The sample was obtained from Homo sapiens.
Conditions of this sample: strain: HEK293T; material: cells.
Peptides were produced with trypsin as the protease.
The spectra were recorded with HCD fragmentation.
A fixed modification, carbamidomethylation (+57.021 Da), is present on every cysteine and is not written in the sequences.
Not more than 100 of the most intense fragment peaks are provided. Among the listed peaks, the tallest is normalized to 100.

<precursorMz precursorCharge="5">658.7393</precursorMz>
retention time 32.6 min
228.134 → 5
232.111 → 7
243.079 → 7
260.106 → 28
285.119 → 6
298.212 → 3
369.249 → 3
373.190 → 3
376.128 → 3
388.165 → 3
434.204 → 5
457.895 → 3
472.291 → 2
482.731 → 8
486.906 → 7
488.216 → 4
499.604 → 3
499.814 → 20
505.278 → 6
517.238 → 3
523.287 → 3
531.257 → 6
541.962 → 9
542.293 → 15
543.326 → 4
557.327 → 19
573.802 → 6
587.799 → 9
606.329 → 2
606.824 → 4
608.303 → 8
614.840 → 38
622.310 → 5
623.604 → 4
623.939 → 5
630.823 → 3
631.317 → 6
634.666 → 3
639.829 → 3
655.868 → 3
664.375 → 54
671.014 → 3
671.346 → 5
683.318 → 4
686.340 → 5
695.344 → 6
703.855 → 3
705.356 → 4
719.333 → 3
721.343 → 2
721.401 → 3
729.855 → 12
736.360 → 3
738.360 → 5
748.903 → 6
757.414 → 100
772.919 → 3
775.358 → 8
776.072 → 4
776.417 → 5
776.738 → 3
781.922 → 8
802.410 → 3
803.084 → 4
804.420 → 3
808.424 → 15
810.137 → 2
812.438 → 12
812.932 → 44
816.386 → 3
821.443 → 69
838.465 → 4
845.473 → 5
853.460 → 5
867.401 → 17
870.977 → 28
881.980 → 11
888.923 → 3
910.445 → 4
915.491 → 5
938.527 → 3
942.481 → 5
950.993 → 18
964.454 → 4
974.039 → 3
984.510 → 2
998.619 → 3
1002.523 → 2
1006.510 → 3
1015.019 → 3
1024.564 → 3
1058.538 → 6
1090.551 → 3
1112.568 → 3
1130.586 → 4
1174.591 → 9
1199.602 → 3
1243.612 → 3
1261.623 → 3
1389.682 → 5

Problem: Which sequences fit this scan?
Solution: MQLDLHEPPLSQCVQWVDDAKLNQLRR (confident, 99%)

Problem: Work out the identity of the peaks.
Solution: {"757.414": "y12 2+", "821.443": "y13 2+", "664.375": "y11 2+", "812.932": "y13-NH3 2+", "614.840": "y10 2+", "260.106": "b2", "870.977": "y14 2+", "499.814": "y8 2+", "557.327": "y9 2+", "950.993": "y15 2+", "867.401": "b7", "808.424": "y20 3+", "812.438": "y13-H2O 2+", "1174.591": "b10", "587.799": "b10 2+", "482.731": "b8 2+", "775.358": "b13 2+", "232.111": "a2", "243.079": "b2-NH3", "631.317": "b11 2+", "695.344": "b12 2+", "505.278": "y12 3+", "1058.538": "y17 2+", "748.903": "y12-NH3 2+", "531.257": "b9 2+", "942.481": "y15-NH3 2+", "738.360": "b6", "622.310": "b11-H2O 2+", "686.340": "b12-H2O 2+", "228.134": "VQ internal", "434.204": "b7 2+", "1389.682": "b12", "776.072": "y19 3+", "683.318": "PPLSQC internal", "488.216": "b4", "964.454": "b8", "816.386": "b14-NH3 2+", "388.165": "QCV internal", "1261.623": "b11", "373.190": "b3", "1015.019": "y16 2+", "1243.612": "b11-H2O", "998.619": "y8", "376.128": "SQC internal", "888.923": "b15 2+", "523.287": "PPLSQ internal", "1006.510": "y16-NH3 2+", "606.329": "y10-NH3 2+"}

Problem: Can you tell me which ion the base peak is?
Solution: m/z 757.414 is y12 2+: the last 12 residues (WVDDAKLNQLRR), charge 2+.